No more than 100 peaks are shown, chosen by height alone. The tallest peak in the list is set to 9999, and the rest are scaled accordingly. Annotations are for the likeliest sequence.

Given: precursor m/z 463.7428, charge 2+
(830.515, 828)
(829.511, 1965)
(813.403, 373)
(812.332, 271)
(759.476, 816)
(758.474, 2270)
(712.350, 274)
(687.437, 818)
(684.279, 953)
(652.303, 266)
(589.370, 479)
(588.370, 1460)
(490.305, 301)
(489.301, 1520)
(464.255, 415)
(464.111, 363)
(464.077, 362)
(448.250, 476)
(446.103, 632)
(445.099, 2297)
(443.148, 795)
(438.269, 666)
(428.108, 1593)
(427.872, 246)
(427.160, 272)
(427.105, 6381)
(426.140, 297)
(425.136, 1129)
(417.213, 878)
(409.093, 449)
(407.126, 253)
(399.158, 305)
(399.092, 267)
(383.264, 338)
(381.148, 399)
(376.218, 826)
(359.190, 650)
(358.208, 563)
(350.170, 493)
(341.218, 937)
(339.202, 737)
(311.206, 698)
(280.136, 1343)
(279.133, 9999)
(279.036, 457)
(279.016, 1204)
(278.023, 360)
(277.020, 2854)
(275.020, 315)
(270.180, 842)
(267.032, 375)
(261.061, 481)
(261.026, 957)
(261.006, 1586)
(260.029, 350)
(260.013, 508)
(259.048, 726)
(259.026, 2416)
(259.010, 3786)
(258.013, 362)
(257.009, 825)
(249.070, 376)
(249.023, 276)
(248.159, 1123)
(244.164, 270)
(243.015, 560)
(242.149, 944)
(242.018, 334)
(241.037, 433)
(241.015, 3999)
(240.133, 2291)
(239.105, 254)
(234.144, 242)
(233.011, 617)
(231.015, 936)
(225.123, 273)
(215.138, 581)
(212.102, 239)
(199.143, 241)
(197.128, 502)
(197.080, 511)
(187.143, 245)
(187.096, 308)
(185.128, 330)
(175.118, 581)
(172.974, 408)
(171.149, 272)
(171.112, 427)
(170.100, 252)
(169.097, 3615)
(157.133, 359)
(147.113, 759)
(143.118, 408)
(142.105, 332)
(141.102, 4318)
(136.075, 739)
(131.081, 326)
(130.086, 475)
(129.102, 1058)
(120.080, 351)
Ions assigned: y1-H2O 129.102 | y1-NH3 130.086 | immonium Y 136.075 | y1 147.113 | a2 187.143 | b2-H2O 197.128 | b2 215.138 | y2 234.144 | y6 712.350 | y7 813.403
Suggested sequence: ITDYSISK
Estimated confidence: strong, 90%
Elemental formula: C41H67N9O15; Calculated mass: 925.4757 Da; Mass error: -5.0 ppm; Bond coverage: 4 of 7; From protein: eIF-2-alpha kinase GCN2 (EIF2AK4, Q9P2K8); Residues: 441-448

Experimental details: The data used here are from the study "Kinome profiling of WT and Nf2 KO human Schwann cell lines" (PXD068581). Organism of origin: Homo sapiens. Sample details: strain: hTERT ipn02.3 2lambda Schwann cell line; material: cultured Schwann cells; genotype: NF2 knockout; clone: NF2 knockout clone 3; medium: DMEM with 10% fetal bovine serum; extract: multiplexed kinase inhibitor bead (MIB) enrichment. Protein digestion was performed with trypsin. Instrument: Q Exactive HF, HCD.